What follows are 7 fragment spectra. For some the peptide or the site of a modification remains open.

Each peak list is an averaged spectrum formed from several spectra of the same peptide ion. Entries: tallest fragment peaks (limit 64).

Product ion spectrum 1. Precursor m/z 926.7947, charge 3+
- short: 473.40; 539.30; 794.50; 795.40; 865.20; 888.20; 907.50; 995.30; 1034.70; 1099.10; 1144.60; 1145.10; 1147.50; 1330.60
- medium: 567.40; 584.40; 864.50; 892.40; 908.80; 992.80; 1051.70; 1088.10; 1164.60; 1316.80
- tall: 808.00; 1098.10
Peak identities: 808.00 -> y13^2, 864.50 -> y14^2, 992.80 -> y16^2, 1098.10 -> y18^2, 584.40 -> b5, 794.50 -> b7, 1051.70 -> b9, 1164.60 -> b10, 892.40 -> b15^2, 1088.10 -> b18^2, 1144.60 -> b19^2, 1316.80 -> b22^2, 473.40 -> y4-18, 567.40 -> b5-17, 1034.70 -> b9-17, 795.40 -> b7+i
Suggested sequence: LNWGIPLEQLPVM(ox)EFEDFLEQSK - 60%

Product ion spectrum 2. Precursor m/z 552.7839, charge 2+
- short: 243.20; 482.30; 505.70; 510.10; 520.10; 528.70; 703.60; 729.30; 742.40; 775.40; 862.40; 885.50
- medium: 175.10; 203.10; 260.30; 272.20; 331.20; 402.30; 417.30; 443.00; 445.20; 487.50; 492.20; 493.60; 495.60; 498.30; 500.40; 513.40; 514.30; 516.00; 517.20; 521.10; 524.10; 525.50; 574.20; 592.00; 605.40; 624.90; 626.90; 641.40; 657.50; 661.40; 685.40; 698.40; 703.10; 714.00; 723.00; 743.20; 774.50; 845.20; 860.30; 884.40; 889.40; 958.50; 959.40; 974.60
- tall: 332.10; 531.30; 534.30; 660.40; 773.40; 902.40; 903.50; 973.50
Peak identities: 260.30 -> y2, 331.20 -> y3, 402.30 -> y4, 531.30 -> y5, 660.40 -> y6, 773.40 -> y7, 902.40 -> y8, 973.50 -> y9, 203.10 -> b2, 332.10 -> b3, 445.20 -> b4, 574.20 -> b5, 958.50 -> b9, 243.20 -> y2-17, 884.40 -> y8-18, 685.40 -> b6-18, 175.10 -> a2, 417.30 -> a4, 661.40 -> y6+i, 774.50 -> y7+i, 903.50 -> y8+i, 959.40 -> b9+i, 974.60 -> y9+i
Suggested sequence: MAELEEAAIK - 99%
Formula: C47H81N11O17S | Bond coverage: 9 of 9 | Order taken from the database: none

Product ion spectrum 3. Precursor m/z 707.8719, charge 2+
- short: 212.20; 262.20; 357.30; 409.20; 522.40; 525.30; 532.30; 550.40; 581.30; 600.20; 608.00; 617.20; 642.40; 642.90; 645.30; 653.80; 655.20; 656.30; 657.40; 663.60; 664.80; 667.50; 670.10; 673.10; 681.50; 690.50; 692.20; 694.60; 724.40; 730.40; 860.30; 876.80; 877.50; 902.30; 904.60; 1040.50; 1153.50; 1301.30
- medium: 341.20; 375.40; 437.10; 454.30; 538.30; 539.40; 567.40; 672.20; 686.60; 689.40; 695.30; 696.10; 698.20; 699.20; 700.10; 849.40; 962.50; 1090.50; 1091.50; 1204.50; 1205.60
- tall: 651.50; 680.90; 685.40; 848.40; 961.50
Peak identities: 262.20 -> y2, 375.40 -> y3, 538.30 -> y4, 685.40 -> y5, 848.40 -> y6, 961.50 -> y7, 1090.50 -> y8, 1204.50 -> y9, 651.50 -> y10^2, 454.30 -> b4, 567.40 -> b5, 730.40 -> b6, 877.50 -> b7, 1040.50 -> b8, 1153.50 -> b9, 357.30 -> y3-18, 667.50 -> y5-18, 437.10 -> b4-17, 550.40 -> b5-17, 860.30 -> b7-17, 699.20 -> precursor-18^2, 686.60 -> y5+i, 849.40 -> y6+i, 962.50 -> y7+i, 1091.50 -> y8+i, 1205.60 -> y9+i
Suggested sequence: LPNEIYFYISR - 99%
Formula: C68H99N15O18 | Bond coverage: 9 of 10 | Order taken from the database: S10-R11

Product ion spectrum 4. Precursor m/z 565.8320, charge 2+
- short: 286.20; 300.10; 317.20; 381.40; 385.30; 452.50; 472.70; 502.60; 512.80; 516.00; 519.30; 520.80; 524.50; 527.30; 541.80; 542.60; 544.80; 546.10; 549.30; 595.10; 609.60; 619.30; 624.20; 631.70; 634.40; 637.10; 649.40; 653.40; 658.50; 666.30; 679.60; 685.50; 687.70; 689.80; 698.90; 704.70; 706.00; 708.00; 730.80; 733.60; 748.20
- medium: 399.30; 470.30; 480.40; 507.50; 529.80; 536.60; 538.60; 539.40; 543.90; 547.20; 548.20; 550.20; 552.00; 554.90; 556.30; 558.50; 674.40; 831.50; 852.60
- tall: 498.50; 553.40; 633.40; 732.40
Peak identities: 633.40 -> y5, 732.40 -> y6, 831.50 -> y7, 300.10 -> b3, 399.30 -> b4, 498.50 -> b5, 519.30 -> y4-17, 381.40 -> b4-18, 480.40 -> b5-18, 470.30 -> a5, 634.40 -> y5+i, 733.60 -> y6+i
Suggested sequence: LGEVVPITFR - 99%
Formula: C53H87N13O14 | Bond coverage: 3 of 9 | Order taken from the database: L1-E3, P6-R10

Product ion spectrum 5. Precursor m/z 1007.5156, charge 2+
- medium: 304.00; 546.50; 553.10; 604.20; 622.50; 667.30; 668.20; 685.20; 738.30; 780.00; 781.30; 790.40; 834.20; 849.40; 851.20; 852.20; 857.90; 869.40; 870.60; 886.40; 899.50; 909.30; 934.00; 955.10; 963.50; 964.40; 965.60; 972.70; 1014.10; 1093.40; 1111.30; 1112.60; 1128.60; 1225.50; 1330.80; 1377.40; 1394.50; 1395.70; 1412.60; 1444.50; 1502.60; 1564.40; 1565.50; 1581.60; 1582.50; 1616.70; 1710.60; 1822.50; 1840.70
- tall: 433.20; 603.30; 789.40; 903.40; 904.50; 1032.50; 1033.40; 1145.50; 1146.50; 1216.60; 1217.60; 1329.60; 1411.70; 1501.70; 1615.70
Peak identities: 304.00 -> y2, 433.20 -> y3, 603.30 -> y5, 789.40 -> y6, 903.40 -> y7, 1032.50 -> y8, 1145.50 -> y9, 1216.60 -> y10, 1329.60 -> y11, 1501.70 -> y13, 1615.70 -> y14, 857.90 -> y15^2, 685.20 -> b7, 869.40 -> b9, 1225.50 -> b12, 1411.70 -> b13, 886.40 -> y7-17, 1128.60 -> y9-17, 667.30 -> b7-18, 781.30 -> b8-17, 604.20 -> y5+i, 668.20 -> b7-18+i, 790.40 -> y6+i, 904.50 -> y7+i, 1033.40 -> y8+i, 1146.50 -> y9+i, 1217.60 -> y10+i, 1412.60 -> b13+i, 1502.60 -> y13+i, 1616.70 -> y14+i
Suggested sequence: ISVVNGDLALENWGIEER - 99%
Formula: C88H140N24O30 | Bond coverage: 12 of 17 | Order taken from the database: I1-V3, G6-D7, G14-I15, E17-R18

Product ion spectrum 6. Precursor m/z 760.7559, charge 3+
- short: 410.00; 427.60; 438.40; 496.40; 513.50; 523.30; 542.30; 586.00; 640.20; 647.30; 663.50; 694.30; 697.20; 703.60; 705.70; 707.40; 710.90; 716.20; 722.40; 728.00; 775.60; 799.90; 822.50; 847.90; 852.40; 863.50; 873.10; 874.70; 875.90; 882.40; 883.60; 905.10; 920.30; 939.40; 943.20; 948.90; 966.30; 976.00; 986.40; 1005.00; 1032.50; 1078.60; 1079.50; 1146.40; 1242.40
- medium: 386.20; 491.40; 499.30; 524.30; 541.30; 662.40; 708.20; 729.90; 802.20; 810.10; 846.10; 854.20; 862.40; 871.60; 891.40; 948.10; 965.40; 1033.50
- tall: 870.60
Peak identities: 386.20 -> y3, 499.30 -> y4, 662.40 -> y5, 870.60 -> y16^2, 541.30 -> b5, 1033.50 -> b11, 810.10 -> b16^2, 891.40 -> b17^2, 948.10 -> b18^2, 1005.00 -> b19^2, 523.30 -> b5-18, 524.30 -> b5-17, 542.30 -> b5+i, 663.50 -> y5+i
Suggested sequence: LSLNIPPGAGIC(cam)VNVIYINPR - 90%
Formula: C103H170N28O28S | Bond coverage: 6 of 20 | Order taken from the database: L1-I5, P6-I11, C12-I16, P20-R21

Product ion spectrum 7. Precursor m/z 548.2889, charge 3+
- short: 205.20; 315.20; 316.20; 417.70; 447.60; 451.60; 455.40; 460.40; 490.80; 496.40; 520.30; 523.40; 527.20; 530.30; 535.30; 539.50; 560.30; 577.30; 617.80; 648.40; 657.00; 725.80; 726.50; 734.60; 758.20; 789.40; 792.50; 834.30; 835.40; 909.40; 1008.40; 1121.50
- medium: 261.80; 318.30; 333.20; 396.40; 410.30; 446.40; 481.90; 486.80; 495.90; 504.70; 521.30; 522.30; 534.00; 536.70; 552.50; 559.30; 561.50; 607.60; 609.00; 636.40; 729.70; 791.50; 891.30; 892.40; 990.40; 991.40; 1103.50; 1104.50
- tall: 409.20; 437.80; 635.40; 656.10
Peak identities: 409.20 -> y3, 522.30 -> y4, 635.40 -> y5, 734.60 -> y6, 791.50 -> y7, 396.40 -> y7^2, 460.40 -> y8^2, 534.00 -> y9^2, 607.60 -> y10^2, 656.10 -> y11^2, 437.80 -> y11^3, 486.80 -> y12^3, 333.20 -> b3, 577.30 -> b5, 909.40 -> b8, 1008.40 -> b9, 504.70 -> b9^2, 1121.50 -> b10, 617.80 -> b11^2, 315.20 -> b3-18, 316.20 -> b3-17, 559.30 -> b5-18, 891.30 -> b8-18, 446.40 -> b8-18^2, 990.40 -> b9-18, 495.90 -> b9-18^2, 1103.50 -> b10-18, 552.50 -> b10-18^2, 410.30 -> y3+i, 523.40 -> y4+i, 636.40 -> y5+i, 792.50 -> y7+i, 991.40 -> b9-18+i, 1104.50 -> b10-18+i
Suggested sequence: QGFPM(ox)FQGVLLPHR - 99%
Formula: C76H115N21O18S | Bond coverage: 10 of 13 | Order taken from the database: Q1-G2, P12-R14

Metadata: The sample was obtained from Schizosaccharomyces pombe. The method of fragmentation was CID. Fragment m/z values are accurate only to about 0.5.